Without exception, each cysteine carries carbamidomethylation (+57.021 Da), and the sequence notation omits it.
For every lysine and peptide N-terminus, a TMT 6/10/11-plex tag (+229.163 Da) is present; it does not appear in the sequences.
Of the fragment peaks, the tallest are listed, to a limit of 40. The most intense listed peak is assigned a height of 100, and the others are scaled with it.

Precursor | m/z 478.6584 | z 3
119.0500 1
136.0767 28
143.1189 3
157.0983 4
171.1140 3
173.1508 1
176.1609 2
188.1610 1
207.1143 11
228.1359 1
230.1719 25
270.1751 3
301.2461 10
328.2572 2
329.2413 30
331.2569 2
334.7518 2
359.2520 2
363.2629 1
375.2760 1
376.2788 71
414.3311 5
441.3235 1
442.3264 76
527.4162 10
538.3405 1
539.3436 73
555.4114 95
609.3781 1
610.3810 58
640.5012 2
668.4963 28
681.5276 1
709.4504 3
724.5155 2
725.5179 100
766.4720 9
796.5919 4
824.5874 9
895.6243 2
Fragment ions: 376.2788 y1; 539.3436 y2; 270.1751 y2^2+; 610.3810 y3; 709.4504 y4; 766.4720 y5; 329.2413 b1; 442.3264 b2; 555.4114 b3; 668.4963 b4; 725.5179 b5; 824.5874 b6; 895.6243 b7; 359.2520 y1-17; 301.2461 a1; 414.3311 a2; 527.4162 a3; 640.5012 a4; 796.5919 a6; 143.1189 int(LG-28); 157.0983 int(GV); 171.1140 int(LG); 228.1359 int(GVA); 136.0767 Y immonium; 230.1719 whole tag
Match: VLILGVAYK
ID confidence: firm
Mods: only the fixed ones
Formula: C64[13C]8H122N12[15N]2O15
Error: +7.7 ppm
Intensity explained: 96%
Bond coverage: 8 of 8
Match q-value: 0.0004
From protein: Nucleotide sugar dehydrogenase (Dhaf_4504, B8FWK7)
Residues: 341-349
Taxon: Desulfitobacterium hafniense
Precursor neutral mass: 1432.953 Da
Stretches of unproven order: none

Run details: The sample was sourced from Desulfitobacterium hafniense DCB-2. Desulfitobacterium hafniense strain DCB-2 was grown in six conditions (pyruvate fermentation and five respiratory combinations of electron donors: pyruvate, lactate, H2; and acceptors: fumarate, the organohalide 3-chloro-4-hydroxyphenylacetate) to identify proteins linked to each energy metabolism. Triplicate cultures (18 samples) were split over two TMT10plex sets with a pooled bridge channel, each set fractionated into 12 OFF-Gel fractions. Experimental condition: strain: DCB-2; material: cells; extract: OFF-Gel peptide fraction; fraction: 12. The peptides come from proteins digested with trypsin. Instrument: Orbitrap Fusion Lumos (fragmentation by HCD).